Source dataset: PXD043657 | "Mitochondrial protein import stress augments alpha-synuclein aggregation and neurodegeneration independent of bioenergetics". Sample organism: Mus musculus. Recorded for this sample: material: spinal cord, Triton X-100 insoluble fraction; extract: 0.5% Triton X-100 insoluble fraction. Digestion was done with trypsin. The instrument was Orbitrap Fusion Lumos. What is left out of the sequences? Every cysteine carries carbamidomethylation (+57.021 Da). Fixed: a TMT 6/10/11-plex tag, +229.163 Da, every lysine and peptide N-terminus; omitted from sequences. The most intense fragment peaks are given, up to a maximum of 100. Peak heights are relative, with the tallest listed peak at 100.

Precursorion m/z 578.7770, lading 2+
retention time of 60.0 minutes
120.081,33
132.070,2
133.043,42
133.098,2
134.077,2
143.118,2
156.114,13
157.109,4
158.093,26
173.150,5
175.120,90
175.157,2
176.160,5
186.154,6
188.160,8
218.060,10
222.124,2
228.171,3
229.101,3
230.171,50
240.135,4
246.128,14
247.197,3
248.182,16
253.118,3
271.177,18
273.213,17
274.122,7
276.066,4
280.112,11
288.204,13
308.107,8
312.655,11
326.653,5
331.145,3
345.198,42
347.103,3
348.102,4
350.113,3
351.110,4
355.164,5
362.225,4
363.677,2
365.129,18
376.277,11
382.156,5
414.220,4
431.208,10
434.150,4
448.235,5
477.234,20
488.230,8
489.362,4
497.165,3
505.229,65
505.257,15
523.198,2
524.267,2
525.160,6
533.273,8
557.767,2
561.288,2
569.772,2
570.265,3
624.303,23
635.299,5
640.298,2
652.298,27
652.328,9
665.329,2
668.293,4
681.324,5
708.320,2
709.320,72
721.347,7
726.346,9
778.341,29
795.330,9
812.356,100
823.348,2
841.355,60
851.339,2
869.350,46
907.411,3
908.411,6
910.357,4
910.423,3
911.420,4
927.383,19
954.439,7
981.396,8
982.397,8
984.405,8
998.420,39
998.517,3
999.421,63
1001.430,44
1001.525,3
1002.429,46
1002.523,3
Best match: DCFGCLR 99%
PTMs: only the fixed ones | Chemical formula: C45[13C]4H78N13[15N]O14S2 | Explained intensity: 63% | Bonds covered: 6 of 6 | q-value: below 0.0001 | Protein: Barrier-to-autointegration factor (Banf1, O54962) | Order taken from the database: none
Peak annotations:
  120.081 Imm-F
  133.043 Imm-C(cam)
  157.109 y(1)-H2O
  158.093 y(1)-NH3
  175.120 y(1)
  218.060 int GC
  230.171 whole tag
  246.128 int CL-CO
  271.177 y(2)-NH3
  274.122 int CL
  280.112 int CF-CO
  288.204 y(2)
  308.107 int CF
  331.145 int GCL
  345.198 b(1)
  365.129 int CFG
  431.208 y(3)-NH3
  448.235 y(3)
  477.234 a(2)
  488.230 y(4)-NH3
  505.229 b(2)
  505.257 y(4)
  525.160 int CFGC
  569.772 parent-H2O 2+
  570.265 parent-NH3 2+
  624.303 a(3)
  635.299 y(5)-NH3
  652.298 b(3)
  652.328 y(5)
  681.324 a(4)
  709.320 b(4)
  795.330 y(6)-NH3
  812.356 y(6)
  841.355 a(5)
  851.339 b(5)-H2O
  869.350 b(5)